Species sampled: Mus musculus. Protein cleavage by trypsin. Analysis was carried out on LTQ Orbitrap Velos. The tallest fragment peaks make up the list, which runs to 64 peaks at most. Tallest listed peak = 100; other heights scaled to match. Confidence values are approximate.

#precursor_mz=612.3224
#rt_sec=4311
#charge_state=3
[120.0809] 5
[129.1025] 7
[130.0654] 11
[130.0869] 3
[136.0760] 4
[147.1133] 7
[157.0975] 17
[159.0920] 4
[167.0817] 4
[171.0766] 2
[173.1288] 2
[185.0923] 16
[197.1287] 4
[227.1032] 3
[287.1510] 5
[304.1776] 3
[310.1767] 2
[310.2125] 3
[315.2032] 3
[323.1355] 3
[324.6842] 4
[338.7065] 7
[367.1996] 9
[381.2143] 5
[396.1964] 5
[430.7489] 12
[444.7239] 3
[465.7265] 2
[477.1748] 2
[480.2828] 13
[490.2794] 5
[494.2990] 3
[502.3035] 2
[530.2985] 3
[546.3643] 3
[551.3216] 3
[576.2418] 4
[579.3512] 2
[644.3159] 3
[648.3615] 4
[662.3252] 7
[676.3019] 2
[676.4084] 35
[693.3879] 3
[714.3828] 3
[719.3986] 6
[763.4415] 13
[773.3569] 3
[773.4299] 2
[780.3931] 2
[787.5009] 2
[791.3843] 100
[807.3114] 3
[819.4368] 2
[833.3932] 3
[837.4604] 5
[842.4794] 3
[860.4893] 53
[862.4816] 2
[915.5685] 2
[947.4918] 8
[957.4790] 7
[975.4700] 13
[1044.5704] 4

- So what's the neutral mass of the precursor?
  In daltons, 1833.945, from (m/z − 1.00728) × 3.

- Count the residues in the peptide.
  It has 16 residues.

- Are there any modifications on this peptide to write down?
  No, nothing to report.

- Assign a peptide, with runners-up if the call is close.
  {"FRVSWDPSPSPVLGYK": "99%"}

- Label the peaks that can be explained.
  120.0809 immonium F
129.1025 y1-H2O
130.0869 y1-NH3
136.0760 immonium Y
147.1133 y1
157.0975 PS-CO internal
159.0920 immonium W
167.0817 PS-H2O internal
185.0923 PS internal
197.1287 PV internal
287.1510 b2-NH3
304.1776 b2
310.1767 y2
310.2125 PVL internal
338.7065 y6++
367.1996 y3
381.2143 PSPV internal
396.1964 b6++
430.7489 y8++
444.7239 b7++
480.2828 y4
490.2794 b4
494.2990 PSPVL internal
530.2985 PVLGY internal
551.3216 PSPVLG internal
579.3512 y5
676.4084 y6
763.4415 y7
791.3843 b6
842.4794 y8-H2O
860.4893 y8
975.4700 b8
1044.5704 y10

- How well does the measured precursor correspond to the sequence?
  A theoretical m/z of 612.3211 puts the error at +2.2 ppm.

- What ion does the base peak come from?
  It is b6 at m/z 791.3843: the first 6 residues (FRVSWD), charge 1+.